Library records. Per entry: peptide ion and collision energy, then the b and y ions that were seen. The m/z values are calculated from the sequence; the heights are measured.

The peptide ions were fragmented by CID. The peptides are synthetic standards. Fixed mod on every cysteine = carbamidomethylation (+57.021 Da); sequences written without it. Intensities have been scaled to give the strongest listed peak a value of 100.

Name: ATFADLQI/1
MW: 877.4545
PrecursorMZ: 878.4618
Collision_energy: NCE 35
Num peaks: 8
320.160 3 b(3)+
373.245 2 y(3)+
488.271 10 y(4)+
506.225 8 b(5)+
559.309 5 y(5)+
619.309 58 b(6)+
706.377 10 y(6)+
747.367 100 b(7)+

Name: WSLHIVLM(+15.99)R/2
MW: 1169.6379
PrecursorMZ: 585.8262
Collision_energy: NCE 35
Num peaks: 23
175.119 10 y(1)+
262.634 4 b(4)++
274.119 8 b(2)+
322.154 10 y(2)+
324.199 8 y(5)++
368.711 100 b(6)++
387.203 6 b(3)+
392.729 53 y(6)++
425.253 8 b(7)++
435.238 27 y(3)+
449.271 43 y(7)++
492.787 29 y(8)++
498.770 10 b(8)++
524.262 37 b(4)+
534.307 82 y(4)+
637.346 37 b(5)+
647.391 59 y(5)+
736.414 22 b(6)+
784.450 55 y(6)+
849.498 18 b(7)+
897.534 10 y(7)+
984.566 4 y(8)+
996.534 12 b(8)+

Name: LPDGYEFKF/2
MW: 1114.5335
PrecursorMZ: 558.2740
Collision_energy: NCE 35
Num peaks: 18
166.086 4 y(1)+
211.144 4 b(2)+
294.181 3 y(2)+
326.171 4 b(3)+
383.193 2 b(4)+
441.250 13 y(3)+
453.206 2 y(7)++
475.735 2 b(8)++
501.732 100 y(8)++
546.256 3 b(5)+
570.292 3 y(4)+
675.298 14 b(6)+
733.356 2 y(5)+
790.377 9 y(6)+
822.367 19 b(7)+
905.404 17 y(7)+
950.462 10 b(8)+
1002.457 9 y(8)+

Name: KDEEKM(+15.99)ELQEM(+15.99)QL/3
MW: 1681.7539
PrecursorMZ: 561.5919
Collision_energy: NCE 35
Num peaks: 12
260.160 2 y(2)+
407.196 2 y(3)+
502.214 2 b(4)+
510.239 8 b(8)++
536.238 3 y(4)+
574.269 12 b(9)++
630.309 2 b(5)+
638.790 10 b(10)++
664.297 2 y(5)+
712.308 20 b(11)++
776.337 100 b(12)++
777.381 25 y(6)+

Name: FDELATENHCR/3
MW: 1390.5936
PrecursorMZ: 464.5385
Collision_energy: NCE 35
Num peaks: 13
236.608 2 y(3)++
263.103 22 b(2)+
293.629 2 y(4)++
335.150 2 y(2)+
358.151 2 y(5)++
392.145 9 b(3)+
408.674 11 y(6)++
444.193 43 y(7)++
500.735 20 y(8)++
505.229 4 b(4)+
565.256 100 y(9)++
586.251 2 y(4)+
622.770 46 y(10)++

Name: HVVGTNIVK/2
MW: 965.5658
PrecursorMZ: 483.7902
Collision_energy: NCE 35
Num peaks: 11
147.113 2 y(1)+
237.135 45 b(2)+
246.181 3 y(2)+
336.203 4 b(3)+
361.203 2 b(7)++
608.315 5 b(6)+
631.377 15 y(6)+
721.399 10 b(7)+
730.446 100 y(7)+
820.468 10 b(8)+
829.514 14 y(8)+

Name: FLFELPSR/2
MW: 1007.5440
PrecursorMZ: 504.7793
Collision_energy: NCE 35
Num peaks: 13
261.160 35 b(2)+
262.151 5 y(2)+
359.204 32 y(3)+
374.703 17 y(6)++
408.228 9 b(3)+
431.245 2 y(7)++
472.288 27 y(4)+
537.271 10 b(4)+
601.330 26 y(5)+
650.355 14 b(5)+
747.408 3 b(6)+
748.399 100 y(6)+
861.483 2 y(7)+

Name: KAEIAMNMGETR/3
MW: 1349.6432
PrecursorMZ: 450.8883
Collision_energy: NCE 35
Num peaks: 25
175.119 2 y(1)+
231.619 2 y(4)++
257.155 2 b(5)++
276.167 24 y(2)+
297.139 11 y(5)++
322.675 6 b(6)++
329.182 3 b(3)+
354.161 19 y(6)++
379.697 20 b(7)++
405.209 14 y(3)+
419.681 9 y(7)++
442.266 21 b(4)+
445.217 22 b(8)++
462.231 100 y(4)+
473.728 7 b(9)++
511.742 3 y(9)++
513.303 26 b(5)+
538.249 5 b(10)++
576.263 3 y(10)++
588.773 4 b(11)++
593.271 18 y(5)+
644.344 17 b(6)+
707.314 8 y(6)+
758.387 38 b(7)+
889.427 2 b(8)+

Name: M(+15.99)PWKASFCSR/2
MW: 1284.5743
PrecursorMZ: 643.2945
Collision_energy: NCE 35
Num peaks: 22
245.095 4 b(2)+
262.151 1 y(2)+
315.657 7 b(5)++
328.645 2 y(5)++
422.182 7 y(3)+
428.211 5 y(7)++
431.175 17 b(3)+
432.707 4 b(7)++
512.723 5 b(8)++
521.250 44 y(8)++
556.239 1 b(9)++
559.270 7 b(4)+
569.250 22 y(4)+
630.307 9 b(5)+
656.282 37 y(5)+
717.339 4 b(6)+
727.319 100 y(6)+
855.414 62 y(7)+
864.407 1 b(7)+
1024.438 2 b(8)+
1041.493 16 y(8)+
1138.546 4 y(9)+

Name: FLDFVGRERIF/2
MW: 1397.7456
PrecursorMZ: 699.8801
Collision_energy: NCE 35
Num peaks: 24
261.160 4 b(2)+
279.170 3 y(2)+
376.187 12 b(3)+
389.222 2 y(6)++
418.227 2 b(7)++
435.271 18 y(3)+
438.756 13 y(7)++
482.748 3 b(8)++
512.290 100 y(8)++
523.255 3 b(4)+
560.799 39 b(9)++
564.314 9 y(4)+
569.804 17 y(9)++
617.341 36 b(10)++
622.324 2 b(5)+
626.346 78 y(10)++
679.345 7 b(6)+
720.415 1 y(5)+
777.437 2 y(6)+
835.446 5 b(7)+
876.505 2 y(7)+
964.489 15 b(8)+
1120.590 5 b(9)+
1138.600 1 y(9)+

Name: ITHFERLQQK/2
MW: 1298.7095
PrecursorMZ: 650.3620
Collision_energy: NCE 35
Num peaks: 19
275.171 4 y(2)+
352.198 8 b(3)+
392.709 1 b(6)++
474.767 4 y(7)++
499.266 6 b(4)+
513.280 6 b(8)++
516.314 5 y(4)+
543.296 100 y(8)++
577.309 36 b(9)++
593.820 35 y(9)++
628.309 27 b(5)+
672.415 14 y(5)+
784.410 11 b(6)+
801.458 15 y(6)+
897.494 8 b(7)+
948.526 32 y(7)+
1025.553 26 b(8)+
1085.585 7 y(8)+
1153.611 11 b(9)+

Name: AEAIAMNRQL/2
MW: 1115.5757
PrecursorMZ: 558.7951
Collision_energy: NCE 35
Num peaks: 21
201.087 16 b(2)+
260.160 7 y(2)+
272.124 35 b(3)+
366.695 5 y(6)++
385.208 31 b(4)+
416.262 10 y(3)+
423.237 4 y(7)++
429.219 9 b(8)++
456.245 21 b(5)+
458.755 19 y(8)++
493.248 100 b(9)++
523.277 4 y(9)++
530.305 37 y(4)+
587.286 15 b(6)+
661.345 42 y(5)+
701.329 3 b(7)+
732.382 73 y(6)+
845.466 14 y(7)+
857.430 22 b(8)+
916.503 13 y(8)+
985.488 4 b(9)+

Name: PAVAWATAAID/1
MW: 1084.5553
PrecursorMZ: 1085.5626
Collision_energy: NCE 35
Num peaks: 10
339.203 3 b(4)+
525.282 7 b(5)+
561.288 1 y(6)+
596.319 17 b(6)+
697.367 10 b(7)+
747.367 5 y(7)+
768.404 32 b(8)+
818.404 1 y(8)+
839.441 100 b(9)+
952.525 99 b(10)+

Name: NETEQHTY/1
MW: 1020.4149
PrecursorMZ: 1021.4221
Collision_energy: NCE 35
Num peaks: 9
420.188 19 y(3)+
474.183 3 b(4)+
548.246 9 y(4)+
602.242 3 b(5)+
677.289 11 y(5)+
739.301 59 b(6)+
778.337 22 y(6)+
840.348 100 b(7)+
907.379 4 y(7)+